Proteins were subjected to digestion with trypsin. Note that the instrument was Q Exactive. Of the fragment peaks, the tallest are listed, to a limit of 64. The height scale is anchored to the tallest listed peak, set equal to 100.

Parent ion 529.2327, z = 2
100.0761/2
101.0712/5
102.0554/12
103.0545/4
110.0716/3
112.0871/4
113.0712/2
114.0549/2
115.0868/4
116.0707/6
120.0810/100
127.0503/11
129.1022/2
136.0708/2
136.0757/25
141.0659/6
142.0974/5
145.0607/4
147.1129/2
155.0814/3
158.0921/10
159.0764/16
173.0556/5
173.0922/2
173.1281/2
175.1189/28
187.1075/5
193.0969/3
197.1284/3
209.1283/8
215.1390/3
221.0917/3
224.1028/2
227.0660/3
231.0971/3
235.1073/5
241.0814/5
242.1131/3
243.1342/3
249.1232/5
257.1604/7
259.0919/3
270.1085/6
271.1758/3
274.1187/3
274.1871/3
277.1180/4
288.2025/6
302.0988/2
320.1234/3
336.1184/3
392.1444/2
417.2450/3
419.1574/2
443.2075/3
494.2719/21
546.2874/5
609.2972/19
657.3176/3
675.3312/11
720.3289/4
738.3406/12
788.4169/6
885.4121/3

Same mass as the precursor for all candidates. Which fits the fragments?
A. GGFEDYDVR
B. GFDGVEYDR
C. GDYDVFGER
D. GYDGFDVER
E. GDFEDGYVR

E.

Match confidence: near certain, 99%
Ions assigned:
175.1189,y(1)
274.1871,y(2)
494.2719,y(4)
609.2972,y(5)
738.3406,y(6)
885.4121,y(7)
443.2075,y(7)^2
173.0556,b(2)
320.1234,b(3)
158.0921,y(1)-NH3
257.1604,y(2)-NH3
720.3289,y(6)-H2O
145.0607,a(2)
193.0969,int(GY-CO)
221.0917,int(GY)
249.1232,int(FE-CO)
277.1180,int(FE)
302.0988,int(EDG)
336.1184,int(DGY)
392.1444,int(DFE)
102.0554,imm(E)
112.0871,imm(R-NH3)
120.0810,imm(F)
136.0757,imm(Y)